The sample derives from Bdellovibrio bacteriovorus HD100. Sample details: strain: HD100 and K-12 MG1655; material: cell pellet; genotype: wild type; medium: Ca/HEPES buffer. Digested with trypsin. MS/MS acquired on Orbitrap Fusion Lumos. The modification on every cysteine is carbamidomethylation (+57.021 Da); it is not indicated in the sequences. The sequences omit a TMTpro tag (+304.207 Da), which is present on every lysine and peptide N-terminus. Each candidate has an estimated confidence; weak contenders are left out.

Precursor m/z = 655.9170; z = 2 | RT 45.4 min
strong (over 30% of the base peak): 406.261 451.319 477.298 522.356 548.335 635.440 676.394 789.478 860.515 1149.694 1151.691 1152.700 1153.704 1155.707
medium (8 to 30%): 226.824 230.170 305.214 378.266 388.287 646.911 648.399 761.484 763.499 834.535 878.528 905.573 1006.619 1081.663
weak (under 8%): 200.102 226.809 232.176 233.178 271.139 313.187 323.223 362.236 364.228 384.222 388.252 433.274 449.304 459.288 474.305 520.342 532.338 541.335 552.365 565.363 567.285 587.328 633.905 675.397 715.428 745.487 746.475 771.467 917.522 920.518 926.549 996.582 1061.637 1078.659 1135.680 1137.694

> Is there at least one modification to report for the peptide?
The answer is no.

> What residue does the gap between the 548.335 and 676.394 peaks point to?
Measured gap 128.059 versus residue mass 128.059: a match to glutamine (Q).

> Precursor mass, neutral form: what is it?
Neutral mass: 1309.819 Da; formula: (m/z − 1.00728) × 2.

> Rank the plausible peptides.
TAAQIAK (prob. 0.98)

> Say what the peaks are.
200.102 = internal-AQ, 271.139 = internal-AAQ, 305.214 = intact tag, 313.187 = internal-AQI, 378.266 = a1, 384.222 = internal-AAQI, 406.261 = b1, 449.304 = a2, 451.319 = y1, 459.288 = b2-H2O, 477.298 = b2, 520.342 = a3, 522.356 = y2, 548.335 = b3, 635.440 = y3, 646.911 = p-H2O++, 648.399 = a4, 676.394 = b4, 745.487 = y4-H2O, 746.475 = y4-NH3, 761.484 = a5, 763.499 = y4, 771.467 = b5-H2O, 789.478 = b5, 834.535 = y5, 860.515 = b6, 905.573 = y6

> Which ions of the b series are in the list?
b1, b2, b3, b4, b5 and b6.